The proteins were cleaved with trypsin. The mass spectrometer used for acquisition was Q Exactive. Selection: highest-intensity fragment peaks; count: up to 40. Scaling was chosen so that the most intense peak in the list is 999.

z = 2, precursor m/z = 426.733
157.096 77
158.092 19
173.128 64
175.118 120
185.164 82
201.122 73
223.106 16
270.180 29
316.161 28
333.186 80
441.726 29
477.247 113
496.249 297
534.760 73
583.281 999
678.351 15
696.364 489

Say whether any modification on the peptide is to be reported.
No reportable modification.

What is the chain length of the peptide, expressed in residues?
The peptide is 8 residues long.

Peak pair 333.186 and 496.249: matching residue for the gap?
With a residue mass of 163.063, tyrosine (Y) matches the gap of 163.063.

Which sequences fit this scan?
1. GVISYSAR	high, 99%

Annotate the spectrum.
175.118 (y1) | 333.186 (y3) | 496.249 (y4) | 583.281 (y5) | 696.364 (y6) | 157.096 (b2) | 270.180 (b3) | 158.092 (y1-NH3) | 316.161 (y3-NH3) | 173.128 (int IS-CO) | 201.122 (int IS)

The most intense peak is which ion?
The signal at m/z 583.281 corresponds to y5, namely the last 5 residues (SYSAR), charge 1+.

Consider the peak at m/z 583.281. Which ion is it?
mz=583.281; ion=y5; description=the last 5 residues (SYSAR), charge 1+

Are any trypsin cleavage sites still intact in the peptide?
None were missed.

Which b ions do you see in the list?
b2 and b3.